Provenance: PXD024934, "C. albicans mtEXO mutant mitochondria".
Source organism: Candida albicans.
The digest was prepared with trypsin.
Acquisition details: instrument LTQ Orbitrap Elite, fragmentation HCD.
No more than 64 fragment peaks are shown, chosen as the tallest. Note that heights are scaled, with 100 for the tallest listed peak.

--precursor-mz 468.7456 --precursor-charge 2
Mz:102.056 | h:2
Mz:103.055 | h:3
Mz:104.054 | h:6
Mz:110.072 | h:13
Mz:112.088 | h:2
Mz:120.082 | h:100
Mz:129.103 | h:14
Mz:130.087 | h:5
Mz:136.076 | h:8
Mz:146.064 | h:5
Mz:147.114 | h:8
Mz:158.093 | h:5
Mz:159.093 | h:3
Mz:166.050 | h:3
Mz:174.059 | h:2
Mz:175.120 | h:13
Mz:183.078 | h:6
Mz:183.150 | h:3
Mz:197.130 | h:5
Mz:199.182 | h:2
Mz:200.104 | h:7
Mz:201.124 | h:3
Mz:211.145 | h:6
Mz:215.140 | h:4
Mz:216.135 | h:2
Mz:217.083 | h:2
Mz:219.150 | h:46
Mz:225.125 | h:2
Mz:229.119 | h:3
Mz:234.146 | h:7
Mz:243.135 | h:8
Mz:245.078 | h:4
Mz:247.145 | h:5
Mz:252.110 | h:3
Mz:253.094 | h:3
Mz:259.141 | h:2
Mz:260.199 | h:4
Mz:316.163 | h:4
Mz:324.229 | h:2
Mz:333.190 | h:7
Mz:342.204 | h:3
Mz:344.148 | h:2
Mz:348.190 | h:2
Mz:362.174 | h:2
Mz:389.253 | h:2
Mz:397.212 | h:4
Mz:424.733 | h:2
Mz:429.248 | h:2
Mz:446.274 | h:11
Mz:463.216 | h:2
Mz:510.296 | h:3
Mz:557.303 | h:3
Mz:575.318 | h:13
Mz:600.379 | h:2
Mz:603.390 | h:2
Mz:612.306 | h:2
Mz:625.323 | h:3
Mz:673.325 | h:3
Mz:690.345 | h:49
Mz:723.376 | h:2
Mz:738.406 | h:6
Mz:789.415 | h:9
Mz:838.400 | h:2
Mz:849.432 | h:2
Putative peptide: FVDELGTR
Assignment confidence: confident, 99%
Formula: C41H65N11O14; Monoisotopic mass: 935.4712 Da; Mass error: +5.8 ppm; Protein: Fumarate reductase (OSM2, Q5AKX2); Organism: Candida albicans; Precursor neutral mass: 935.477 Da; Residues whose order the peaks leave open: G6-T7
Interpreted peaks:
* 102.056 = imm(E)
* 112.088 = imm(R-NH3)
* 120.082 = imm(F)
* 158.093 = y1-NH3
* 175.120 = y1
* 215.140 = int(EL-CO)
* 217.083 = int(DE-CO)
* 219.150 = a2
* 225.125 = int(EL-H2O)
* 243.135 = int(EL)
* 245.078 = int(DE)
* 247.145 = b2
* 259.141 = y2-NH3
* 316.163 = y3-NH3
* 333.190 = y3
* 344.148 = int(VDE)
* 362.174 = b3
* 429.248 = y4-NH3
* 446.274 = y4
* 557.303 = y5-H2O
* 575.318 = y5
* 673.325 = y6-NH3
* 690.345 = y6
* 789.415 = y7